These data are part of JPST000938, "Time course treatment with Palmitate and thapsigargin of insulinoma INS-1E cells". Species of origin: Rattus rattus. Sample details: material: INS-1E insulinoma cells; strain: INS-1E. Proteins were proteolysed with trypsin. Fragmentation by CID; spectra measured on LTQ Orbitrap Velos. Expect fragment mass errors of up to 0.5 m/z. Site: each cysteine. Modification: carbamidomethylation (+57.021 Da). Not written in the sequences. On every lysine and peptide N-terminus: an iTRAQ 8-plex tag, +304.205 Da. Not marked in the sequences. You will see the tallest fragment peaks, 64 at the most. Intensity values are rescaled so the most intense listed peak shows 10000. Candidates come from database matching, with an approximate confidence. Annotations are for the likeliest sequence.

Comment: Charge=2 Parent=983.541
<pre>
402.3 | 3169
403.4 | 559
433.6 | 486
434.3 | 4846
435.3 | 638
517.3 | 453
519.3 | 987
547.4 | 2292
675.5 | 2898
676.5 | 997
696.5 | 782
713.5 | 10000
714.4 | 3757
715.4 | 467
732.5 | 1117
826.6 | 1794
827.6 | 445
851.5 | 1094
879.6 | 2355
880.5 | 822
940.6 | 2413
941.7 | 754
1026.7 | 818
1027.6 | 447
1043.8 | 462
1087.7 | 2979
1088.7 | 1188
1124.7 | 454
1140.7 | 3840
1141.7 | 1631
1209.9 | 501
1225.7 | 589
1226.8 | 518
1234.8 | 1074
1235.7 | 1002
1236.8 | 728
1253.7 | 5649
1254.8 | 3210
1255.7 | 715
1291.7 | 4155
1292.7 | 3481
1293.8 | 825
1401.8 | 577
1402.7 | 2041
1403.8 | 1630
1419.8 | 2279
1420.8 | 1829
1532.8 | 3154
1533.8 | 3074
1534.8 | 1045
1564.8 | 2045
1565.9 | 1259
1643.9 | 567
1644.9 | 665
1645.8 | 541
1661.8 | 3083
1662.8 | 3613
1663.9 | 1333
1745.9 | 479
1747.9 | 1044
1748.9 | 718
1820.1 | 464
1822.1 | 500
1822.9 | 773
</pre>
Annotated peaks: 402.3 [y_3], 403.4 [y_3 isotope], 434.3 [b_1], 435.3 [b_1 isotope], 517.3 [y_4], 519.3 [a_2], 547.4 [b_2], 675.5 [b_3], 676.5 [b_3 isotope], 696.5 [y_6-NH3], 713.5 [y_6], 714.4 [y_6 isotope], 732.5 [b_4], 826.6 [y_7], 827.6 [y_7 isotope], 851.5 [a_5], 879.6 [b_5], 880.5 [b_5 isotope], 940.6 [y_8], 941.7 [y_8 isotope], 1026.7 [b_6], 1027.6 [b_6 isotope], 1087.7 [y_9], 1088.7 [y_9 isotope], 1140.7 [b_7], 1141.7 [b_7 isotope], 1225.7 [a_8], 1234.8 [y_10], 1253.7 [b_8], 1254.8 [b_8 isotope], 1291.7 [y_11], 1292.7 [y_11 isotope], 1401.8 [y_12-H2O], 1402.7 [y_12-NH3], 1403.8 [y_12-NH3 isotope], 1419.8 [y_12], 1420.8 [y_12 isotope], 1532.8 [y_13], 1533.8 [y_13 isotope], 1564.8 [b_11], 1565.9 [b_11 isotope]
Plausible peptides:
1) EIQGFFNIPVDNLR - high, 99%
Chemical formula: C83[13C]7H140N23[15N]O25
Backbone bonds with an ion: 10 of 13
Residues whose order the peaks leave open: P9-V10, N12-R14